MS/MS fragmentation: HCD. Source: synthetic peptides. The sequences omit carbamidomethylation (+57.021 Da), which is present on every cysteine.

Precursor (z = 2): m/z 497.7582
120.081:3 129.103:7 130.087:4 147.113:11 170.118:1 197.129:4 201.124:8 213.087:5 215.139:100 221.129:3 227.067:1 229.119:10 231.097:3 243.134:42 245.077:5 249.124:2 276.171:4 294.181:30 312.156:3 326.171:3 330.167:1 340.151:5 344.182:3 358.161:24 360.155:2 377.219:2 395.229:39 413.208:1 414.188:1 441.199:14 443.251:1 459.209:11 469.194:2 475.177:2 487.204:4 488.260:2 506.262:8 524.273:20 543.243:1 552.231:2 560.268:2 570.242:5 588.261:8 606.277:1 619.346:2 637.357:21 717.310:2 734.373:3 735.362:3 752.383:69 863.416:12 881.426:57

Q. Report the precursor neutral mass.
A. 993.502 Da = 2 × (m/z − 1.00728).

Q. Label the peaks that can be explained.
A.
ion	m/z
y(1)	147.11
y(2)	294.18
y(3)	395.23
y(4)	524.27
y(5)	637.36
y(6)	752.38
y(7)	881.43
b(2)	243.13
b(3)	358.16
y(1)-H2O	129.10
y(1)-NH3	130.09
y(2)-H2O	276.17
y(3)-H2O	377.22
y(4)-H2O	506.26
y(5)-H2O	619.35
y(6)-H2O	734.37
y(6)-NH3	735.36
y(7)-H2O	863.42
b(3)-H2O	340.15
a(2)	215.14
a(3)	330.17
int. DI-CO	201.12
int. ET-H2O	213.09
int. TF-CO	221.13
int. ED-H2O	227.07
int. DI	229.12
int. ET	231.10
int. ED	245.08
int. TF	249.12
int. IET-H2O	326.17
int. IET	344.18
int. DIET	459.21
int. EDIE	487.20
F immonium	120.08

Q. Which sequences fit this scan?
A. {"IEDIETFK": "99%"}

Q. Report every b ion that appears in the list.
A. b2 and b3.

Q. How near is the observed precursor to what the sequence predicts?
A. Calculated m/z: 497.7582; error: 0.0 ppm.

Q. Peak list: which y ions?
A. y1, y2, y3, y4, y5, y6 and y7.